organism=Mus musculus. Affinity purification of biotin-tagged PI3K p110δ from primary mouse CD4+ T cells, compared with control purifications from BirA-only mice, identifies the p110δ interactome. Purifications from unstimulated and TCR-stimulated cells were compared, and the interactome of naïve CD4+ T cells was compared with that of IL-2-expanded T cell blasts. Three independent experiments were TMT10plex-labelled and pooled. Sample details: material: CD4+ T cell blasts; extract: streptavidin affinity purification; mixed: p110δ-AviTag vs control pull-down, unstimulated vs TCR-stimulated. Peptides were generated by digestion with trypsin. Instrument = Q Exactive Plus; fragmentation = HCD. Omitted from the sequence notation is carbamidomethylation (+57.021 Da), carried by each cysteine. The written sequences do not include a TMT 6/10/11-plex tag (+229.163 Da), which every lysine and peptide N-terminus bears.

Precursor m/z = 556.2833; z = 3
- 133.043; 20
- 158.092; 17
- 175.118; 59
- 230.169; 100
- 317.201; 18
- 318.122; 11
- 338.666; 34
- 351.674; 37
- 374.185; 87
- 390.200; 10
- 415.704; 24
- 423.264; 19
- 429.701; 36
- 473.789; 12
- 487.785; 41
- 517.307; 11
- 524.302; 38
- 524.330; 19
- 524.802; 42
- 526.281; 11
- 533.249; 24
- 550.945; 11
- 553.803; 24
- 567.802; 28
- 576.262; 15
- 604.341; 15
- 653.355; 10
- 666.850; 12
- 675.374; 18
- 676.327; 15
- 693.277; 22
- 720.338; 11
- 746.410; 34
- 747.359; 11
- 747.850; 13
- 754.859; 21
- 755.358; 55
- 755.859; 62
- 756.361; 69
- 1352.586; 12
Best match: SGNKECPTCR - 0.99
Monoisotopic mass: 1665.8333 Da
Error: -3.1 ppm
Intensity explained: 33%
Bond coverage: 6 of 9
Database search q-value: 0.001
Observed mass: 1665.828 Da
Order not fixed by the main ion series: G2-K4, P7-T8
Peak identities:
ion	m/z
intact tag	230.17
y1	175.12
b5++	487.79
b6++	567.80
y4	533.25
y5	693.28
immonium C(cam)	133.04
b4++	423.26
b1	317.20
y1-NH3	158.09
b8++	666.85
y2-NH3	318.12